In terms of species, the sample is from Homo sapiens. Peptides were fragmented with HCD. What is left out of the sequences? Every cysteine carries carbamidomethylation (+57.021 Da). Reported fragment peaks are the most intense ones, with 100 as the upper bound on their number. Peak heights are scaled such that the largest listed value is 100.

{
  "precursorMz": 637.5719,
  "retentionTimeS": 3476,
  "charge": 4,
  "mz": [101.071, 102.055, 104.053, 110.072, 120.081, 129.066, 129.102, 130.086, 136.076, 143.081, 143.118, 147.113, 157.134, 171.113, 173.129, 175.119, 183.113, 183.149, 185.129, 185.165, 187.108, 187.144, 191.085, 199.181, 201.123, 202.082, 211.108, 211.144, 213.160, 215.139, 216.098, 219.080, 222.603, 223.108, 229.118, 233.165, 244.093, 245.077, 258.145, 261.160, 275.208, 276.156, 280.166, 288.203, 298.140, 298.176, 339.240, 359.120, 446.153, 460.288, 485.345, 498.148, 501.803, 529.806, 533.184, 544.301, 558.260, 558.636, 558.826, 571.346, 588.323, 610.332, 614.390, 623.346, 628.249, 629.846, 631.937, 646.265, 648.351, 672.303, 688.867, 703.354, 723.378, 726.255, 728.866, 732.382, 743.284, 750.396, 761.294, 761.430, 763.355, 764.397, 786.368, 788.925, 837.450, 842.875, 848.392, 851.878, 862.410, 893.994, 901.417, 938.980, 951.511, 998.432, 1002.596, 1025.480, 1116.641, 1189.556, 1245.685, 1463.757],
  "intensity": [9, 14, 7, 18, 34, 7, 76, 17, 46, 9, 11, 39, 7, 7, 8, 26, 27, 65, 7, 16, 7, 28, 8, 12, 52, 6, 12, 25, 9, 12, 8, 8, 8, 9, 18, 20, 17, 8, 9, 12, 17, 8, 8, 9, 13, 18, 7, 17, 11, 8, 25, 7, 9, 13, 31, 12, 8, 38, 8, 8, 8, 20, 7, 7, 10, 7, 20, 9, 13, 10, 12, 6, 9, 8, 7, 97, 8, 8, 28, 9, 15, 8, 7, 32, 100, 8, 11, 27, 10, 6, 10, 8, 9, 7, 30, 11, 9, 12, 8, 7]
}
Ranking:
* Q(+0.98)VSSNEDLPISMENPYKEPLKK | 90%
* QVSSN(+0.98)EDLPISMENPYKEPLKK | 5%
Theoretical neutral mass: 2546.2574 Da | Precursor error: +0.4 ppm | Explained intensity: 61% | Protein: Small ribosomal subunit protein bS18m (MRPS18C, Q9Y3D5) | Organism: Homo sapiens | Precursor neutral mass: 2546.258 Da | Stretches of unproven order: Q1-V2, S3-E6, P15-K17, P19-L20
Annotated peaks (top candidate):
102.055: a1
104.053: imm M
129.102: y1-H2O
130.086: y1-NH3
136.076: imm Y
147.113: y1
183.149: int LP-CO
187.108: int VS
191.085: int SM-CO
201.123: a2
202.082: int SN
211.108: b2-H2O
211.144: int LP
216.098: int NE-CO
219.080: int SM
229.118: b2
244.093: int NE
245.077: int ED
258.145: int KE
275.208: y2
280.166: int PIS-H2O
298.140: b3-H2O
298.176: int PIS
339.240: int PLK
359.120: int NED
446.153: int SNED
485.345: y4
501.803: y8 2+
558.260: int PISME
558.636: y14 3+
558.826: y9 2+
614.390: y5
623.346: y10 2+
646.265: b6
672.303: int PISMEN
688.867: y11 2+
723.378: y12-H2O 2+
732.382: y12 2+
743.284: b7-H2O
761.294: b7
788.925: y13 2+
837.450: y14 2+
893.994: y15 2+
951.511: y16 2+
1002.596: y8
1116.641: y9
1245.685: y10
1463.757: y12